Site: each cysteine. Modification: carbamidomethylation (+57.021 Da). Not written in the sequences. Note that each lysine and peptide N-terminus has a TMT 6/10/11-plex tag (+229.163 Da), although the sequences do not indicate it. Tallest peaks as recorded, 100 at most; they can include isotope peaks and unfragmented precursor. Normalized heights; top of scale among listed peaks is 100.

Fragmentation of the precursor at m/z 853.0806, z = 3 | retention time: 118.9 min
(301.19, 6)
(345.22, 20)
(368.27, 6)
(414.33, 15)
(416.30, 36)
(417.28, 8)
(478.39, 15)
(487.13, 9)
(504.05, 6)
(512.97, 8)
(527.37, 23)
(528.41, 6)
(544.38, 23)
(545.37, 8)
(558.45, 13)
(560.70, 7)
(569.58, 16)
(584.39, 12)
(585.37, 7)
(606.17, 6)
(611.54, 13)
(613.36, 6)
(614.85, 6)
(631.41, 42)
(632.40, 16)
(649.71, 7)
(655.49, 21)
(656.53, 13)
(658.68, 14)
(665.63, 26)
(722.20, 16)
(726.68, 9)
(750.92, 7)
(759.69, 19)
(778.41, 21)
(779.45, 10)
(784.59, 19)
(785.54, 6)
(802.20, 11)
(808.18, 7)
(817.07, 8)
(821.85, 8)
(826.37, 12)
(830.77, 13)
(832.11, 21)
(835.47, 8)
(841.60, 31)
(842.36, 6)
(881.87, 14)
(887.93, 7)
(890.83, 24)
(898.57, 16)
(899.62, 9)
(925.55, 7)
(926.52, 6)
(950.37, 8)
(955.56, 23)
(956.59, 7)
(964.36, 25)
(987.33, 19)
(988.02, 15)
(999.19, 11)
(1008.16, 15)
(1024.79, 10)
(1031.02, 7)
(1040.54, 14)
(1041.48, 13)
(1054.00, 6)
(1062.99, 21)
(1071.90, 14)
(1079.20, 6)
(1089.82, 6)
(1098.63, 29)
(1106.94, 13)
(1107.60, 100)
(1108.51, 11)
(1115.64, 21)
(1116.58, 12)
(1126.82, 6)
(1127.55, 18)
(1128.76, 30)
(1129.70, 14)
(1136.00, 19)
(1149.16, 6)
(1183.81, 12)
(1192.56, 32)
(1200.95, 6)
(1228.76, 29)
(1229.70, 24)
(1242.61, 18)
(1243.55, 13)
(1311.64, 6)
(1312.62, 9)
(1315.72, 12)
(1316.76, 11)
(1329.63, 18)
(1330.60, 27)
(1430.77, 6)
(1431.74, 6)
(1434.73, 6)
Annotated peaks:
345.22  y3 +GLR
416.30  y4 +A
544.38  y5 +Q
631.41  y6 +S
778.41  y7 +F
925.55  y8 +M[+15.9949]
1040.54  y9 +D
1127.55  y10 +S
1242.61  y11 +D
1329.63  y12 +S
665.63  y12(2+)
722.20  y13(2+) +L
802.20  y14(2+) +C
301.19  b1 +A
414.33  b2 +I
655.49  b4 +LQ
784.59  b5 +E
898.57  b6 +N
955.56  b7 +G
1115.64  b8 +C
1228.76  b9 +L
1315.72  b10 +S
658.68  b10(2+)
1430.77  b11 +D
759.69  b12(2+) +S
817.07  b13(2+) +D
1192.56  b20(2+)
1311.64  y12-H2O
1312.62  y12-NH3
527.37  b3 or y5-NH3
417.28  y4 iso1
545.37  y5 iso1
632.40  y6 iso1
779.45  y7 iso1
785.54  b5 iso1
899.62  b6 iso1
956.59  b7 iso1
1116.58  b8 iso1
1229.70  b9 iso1
1243.55  y11 iso1
1316.76  b10 iso1
Ranked matches: {"AILQENGCLSDSDM[+15.9949]FSQAGLR": "99%"}
Modifications: oxidation on M14
Molecular formula: C103[13C]4H174N29[15N]O38S2
Calculated monoisotopic mass: 2556.2151 Da
Precursor mass error: +1.9 ppm
Intensity explained: 46%
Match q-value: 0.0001
Precursor neutral mass: 2556.220 Da
Order taken from the database: L3-Q4, G19-L20

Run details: Organism of origin: Homo sapiens. Sample conditions: run type: fraction series; strain: Jurkat; material: cells; health: T-cell acute lymphoblastic leukemia cell line; time: 4 hours; tmt channels: vehicle (DMSO) x3, ALV1 1 µM, ALV2 1 µM; fraction: 10. Digested with trypsin. Instrument = Orbitrap Fusion Lumos; fragmentation = CID. Low-resolution MS/MS; allow 0.5 m/z on fragment masses.